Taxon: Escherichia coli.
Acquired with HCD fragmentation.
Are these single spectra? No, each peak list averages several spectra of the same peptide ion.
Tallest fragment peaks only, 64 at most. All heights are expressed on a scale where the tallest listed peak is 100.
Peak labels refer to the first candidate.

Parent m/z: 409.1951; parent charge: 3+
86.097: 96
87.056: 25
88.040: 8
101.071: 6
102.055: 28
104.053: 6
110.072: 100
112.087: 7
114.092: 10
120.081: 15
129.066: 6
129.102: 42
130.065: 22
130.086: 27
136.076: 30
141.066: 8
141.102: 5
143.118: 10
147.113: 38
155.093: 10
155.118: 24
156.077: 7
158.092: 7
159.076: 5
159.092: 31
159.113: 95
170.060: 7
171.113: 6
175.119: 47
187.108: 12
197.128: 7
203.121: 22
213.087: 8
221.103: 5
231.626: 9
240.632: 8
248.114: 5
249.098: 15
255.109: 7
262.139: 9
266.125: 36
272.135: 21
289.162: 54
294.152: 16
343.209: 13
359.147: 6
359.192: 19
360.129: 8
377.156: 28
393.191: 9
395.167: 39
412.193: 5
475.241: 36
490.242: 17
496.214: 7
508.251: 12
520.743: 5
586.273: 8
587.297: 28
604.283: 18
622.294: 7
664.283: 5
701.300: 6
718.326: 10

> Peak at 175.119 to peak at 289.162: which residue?
The match is asparagine (N): gap 114.043, residue mass 114.043.

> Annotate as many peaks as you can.
175.119,y1 +R
289.162,y2 +N
475.241,y3 +W
604.283,y4 +E
718.326,y5 +N
266.125,b2 +HQ
395.167,b3 +E
508.251,b4 +I
622.294,b5 +N
158.092,y1-17
272.135,y2-17
586.273,y4-18
701.300,y5-17
248.114,b2-18
249.098,b2-17
377.156,b3-18
490.242,b4-18
86.097,Imm-L/I
87.056,Imm-N
101.071,Imm-Q
102.055,Imm-E
110.072,Imm-H
112.087,Imm-R-17
159.092,Imm-W

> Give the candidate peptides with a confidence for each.
HQEINEWNR
Estimated confidence: firm

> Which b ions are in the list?
b2, b3, b4 and b5.

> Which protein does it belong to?
Mechanosensing system component YbdG (ybdG, P0AAT4), residues 299 to 307.

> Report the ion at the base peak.
The identity of the m/z 110.072 peak is Imm-H: the immonium ion of histidine.